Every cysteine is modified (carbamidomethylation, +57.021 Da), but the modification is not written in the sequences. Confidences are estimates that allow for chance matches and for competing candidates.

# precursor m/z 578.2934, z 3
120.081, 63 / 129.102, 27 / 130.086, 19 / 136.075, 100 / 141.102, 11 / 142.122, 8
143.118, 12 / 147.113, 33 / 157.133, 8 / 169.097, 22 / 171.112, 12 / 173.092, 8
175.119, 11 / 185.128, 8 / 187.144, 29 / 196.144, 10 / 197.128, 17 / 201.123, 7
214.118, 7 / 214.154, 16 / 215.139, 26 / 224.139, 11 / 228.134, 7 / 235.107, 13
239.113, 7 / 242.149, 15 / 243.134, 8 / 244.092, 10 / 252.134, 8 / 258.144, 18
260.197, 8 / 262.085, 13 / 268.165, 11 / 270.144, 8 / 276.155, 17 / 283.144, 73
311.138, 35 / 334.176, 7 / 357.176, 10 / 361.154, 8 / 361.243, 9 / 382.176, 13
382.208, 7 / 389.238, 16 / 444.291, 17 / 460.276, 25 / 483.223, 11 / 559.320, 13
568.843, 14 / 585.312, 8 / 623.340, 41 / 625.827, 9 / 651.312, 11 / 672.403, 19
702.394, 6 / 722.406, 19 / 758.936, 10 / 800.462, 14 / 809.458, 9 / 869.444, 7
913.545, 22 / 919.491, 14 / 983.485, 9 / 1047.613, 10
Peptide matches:
* YFATPAVNM(ox)VYALEK | near certain, 99%
Modifications: oxidation on M9
Calculated monoisotopic mass: 1731.8542 Da
Error: +2.4 ppm
Bonds covered: 12 of 14
Species: Coprothermobacter proteolyticus
Precursor neutral mass: 1731.858 Da
Annotated peaks: 136.075 Y immonium; 283.144 a2; 120.081 F immonium; 623.340 y5; 311.138 b2; 147.113 y1; 129.102 y1-H2O; 215.139 LE-CO internal; 460.276 y4; 169.097 PA internal; 130.086 y1-NH3; 722.406 y6; 258.144 y2-H2O; 276.155 y2; 389.238 y3; 919.491 y8-CH4SO; 235.107 YA internal; 262.085 NM(ox) internal; 382.176 b3; 143.118 AV-CO internal; 171.112 AV internal; 141.102 PA-CO internal; 651.312 b6; 268.165 PAV internal; 483.223 b4; 625.827 y11++; 983.485 y8; 252.134 ATP-H2O internal; 173.092 AT internal; 361.154 VNM(ox) internal; 243.134 LE internal; 185.128 AL internal; 270.144 ATP internal; 157.133 AL-CO internal; 869.444 y7; 334.176 VYA internal; 214.118 VN internal; 382.208 PAVN internal

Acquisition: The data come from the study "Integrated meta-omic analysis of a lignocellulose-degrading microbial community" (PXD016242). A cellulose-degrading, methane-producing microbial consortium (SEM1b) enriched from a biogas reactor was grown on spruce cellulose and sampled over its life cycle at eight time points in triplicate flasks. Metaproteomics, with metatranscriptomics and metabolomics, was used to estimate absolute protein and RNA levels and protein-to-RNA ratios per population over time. Recorded for this sample: organism: SEM1b microbial consortium (Ruminiclostridium thermocellum, Coprothermobacter proteolyticus, Methanothermobacter thermautotrophicus and others); material: cells from culture; medium: spruce cellulose medium; time: 18 h. Peptides were generated by digestion with trypsin. The mass spectrometer used was Q Exactive, with HCD as the fragmentation method.